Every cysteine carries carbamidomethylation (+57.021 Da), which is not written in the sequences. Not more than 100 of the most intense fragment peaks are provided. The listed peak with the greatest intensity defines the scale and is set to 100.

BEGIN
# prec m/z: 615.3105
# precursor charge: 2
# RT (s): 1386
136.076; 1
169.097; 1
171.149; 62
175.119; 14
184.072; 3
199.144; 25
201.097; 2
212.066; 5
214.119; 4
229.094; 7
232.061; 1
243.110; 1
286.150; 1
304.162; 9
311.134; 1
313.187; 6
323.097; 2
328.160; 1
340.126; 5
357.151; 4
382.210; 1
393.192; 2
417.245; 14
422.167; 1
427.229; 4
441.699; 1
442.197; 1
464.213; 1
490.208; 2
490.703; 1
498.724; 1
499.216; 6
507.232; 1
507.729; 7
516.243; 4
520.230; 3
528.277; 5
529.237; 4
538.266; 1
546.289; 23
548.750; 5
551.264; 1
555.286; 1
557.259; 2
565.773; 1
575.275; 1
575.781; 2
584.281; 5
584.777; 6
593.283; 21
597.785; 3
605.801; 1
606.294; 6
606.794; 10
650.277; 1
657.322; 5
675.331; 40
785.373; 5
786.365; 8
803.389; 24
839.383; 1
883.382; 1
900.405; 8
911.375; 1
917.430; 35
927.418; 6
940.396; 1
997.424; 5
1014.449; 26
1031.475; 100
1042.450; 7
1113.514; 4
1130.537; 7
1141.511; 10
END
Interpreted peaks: 175.119: y1, 304.162: y2, 417.245: y3, 546.289: y4, 675.331: y5, 803.389: y6, 917.430: y7, 1031.475: y8, 516.243: y8^2, 1130.537: y9, 565.773: y9^2, 199.144: b2, 313.187: b3, 427.229: b4, 555.286: b5, 286.150: y2-H2O, 528.277: y4-H2O, 657.322: y5-H2O, 785.373: y6-H2O, 786.365: y6-NH3, 393.192: y6-H2O^2, 900.405: y7-NH3, 1014.449: y8-NH3, 507.232: y8-H2O^2, 507.729: y8-NH3^2, 1113.514: y9-NH3, 557.259: y9-NH3^2, 538.266: b5-NH3, 171.149: a2, 606.794: prec-NH3^2, 201.097: NN-CO internal, 214.119: VN internal, 229.094: NN internal, 243.110: NQ internal, 328.160: VNN internal, 357.151: NNQ internal
Peptide call: VVNNQEELER
Confidence in the match: 0.99
Alternatives: none close
Modified residues: none; Molecular formula: C50H84N16O20; Calculated mass: 1228.6048 Da; Intensity explained: 79%; From protein: Acetylcholinesterase collagenic tail peptide (COLQ, Q9Y215); Organism: Homo sapiens; Neutral mass: 1228.606 Da; Residues whose order the peaks leave open: none

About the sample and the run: This one is from Homo sapiens. Fragmentation | HCD.